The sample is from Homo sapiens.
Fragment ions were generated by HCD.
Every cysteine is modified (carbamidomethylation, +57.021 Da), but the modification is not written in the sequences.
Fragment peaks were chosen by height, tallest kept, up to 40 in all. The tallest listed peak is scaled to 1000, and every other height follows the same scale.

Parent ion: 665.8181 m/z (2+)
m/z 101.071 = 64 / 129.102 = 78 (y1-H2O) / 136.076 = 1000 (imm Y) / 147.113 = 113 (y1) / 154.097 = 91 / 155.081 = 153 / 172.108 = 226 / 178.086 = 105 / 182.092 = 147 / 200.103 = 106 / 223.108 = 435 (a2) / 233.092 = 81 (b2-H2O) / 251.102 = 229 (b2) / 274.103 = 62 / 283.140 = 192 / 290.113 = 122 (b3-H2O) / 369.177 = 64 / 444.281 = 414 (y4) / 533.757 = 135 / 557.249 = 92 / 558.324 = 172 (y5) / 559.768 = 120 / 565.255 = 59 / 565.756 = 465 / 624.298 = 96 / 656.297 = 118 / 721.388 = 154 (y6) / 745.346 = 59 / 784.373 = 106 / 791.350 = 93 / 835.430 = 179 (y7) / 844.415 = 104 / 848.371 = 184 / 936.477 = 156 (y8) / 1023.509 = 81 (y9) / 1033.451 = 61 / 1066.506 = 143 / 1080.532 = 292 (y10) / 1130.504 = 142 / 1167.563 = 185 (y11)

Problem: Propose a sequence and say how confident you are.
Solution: YSGSTNYNPSLK (0.99)

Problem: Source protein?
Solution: Immunoglobulin heavy variable 4-59 (IGHV4-59, P01825), residues 72 to 83 (not unique: other genes encoding it, 1).